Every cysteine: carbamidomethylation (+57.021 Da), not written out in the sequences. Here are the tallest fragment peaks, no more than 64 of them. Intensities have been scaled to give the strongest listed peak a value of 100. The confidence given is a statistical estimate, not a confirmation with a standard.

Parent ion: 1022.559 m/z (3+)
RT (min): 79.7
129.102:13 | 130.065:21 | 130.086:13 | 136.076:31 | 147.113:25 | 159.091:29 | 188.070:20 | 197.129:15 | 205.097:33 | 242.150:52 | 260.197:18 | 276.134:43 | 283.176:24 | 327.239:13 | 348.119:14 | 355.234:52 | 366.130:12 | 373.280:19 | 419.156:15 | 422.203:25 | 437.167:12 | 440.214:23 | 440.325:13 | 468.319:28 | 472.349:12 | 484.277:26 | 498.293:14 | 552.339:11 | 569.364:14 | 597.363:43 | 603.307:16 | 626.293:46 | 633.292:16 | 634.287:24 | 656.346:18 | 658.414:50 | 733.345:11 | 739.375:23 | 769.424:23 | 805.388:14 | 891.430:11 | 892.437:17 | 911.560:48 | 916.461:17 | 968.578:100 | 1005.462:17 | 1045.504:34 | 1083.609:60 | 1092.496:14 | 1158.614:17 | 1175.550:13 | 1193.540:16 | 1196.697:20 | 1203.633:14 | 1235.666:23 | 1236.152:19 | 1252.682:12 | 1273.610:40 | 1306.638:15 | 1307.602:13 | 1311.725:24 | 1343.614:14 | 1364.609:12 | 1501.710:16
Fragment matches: y1-H2O 129.102; y1-NH3 130.086; y1 147.113; b3 242.150; y2 260.197; int(PGK) 283.176; a4 327.239; b4 355.234; y3 373.280; int(PGVGE) 440.214; a5 440.325; b5 468.319; y4 472.349; a6 569.364; b6 597.363; int(PFEIM[+15.9949]) 634.287; int(PGKPFE) 656.346; y6 658.414; y9 911.560; y10 968.578; y11 1083.609; y12 1196.697; b12-NH3 1235.666; b12 1252.682; y13 1311.725
Rank 1: AAVLLEPGKPFEIM[+15.9949]ELDLDGPGVGEVLIK
How sure: 0.99
PTMs: oxidation on M14
Calculated mass: 3064.6406 Da
Explained intensity: 49%
Backbone bonds with an ion: 15 of 28
Neutral mass: 3064.655 Da

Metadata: Enzyme used for proteolysis: trypsin. Measured on Q Exactive (HCD).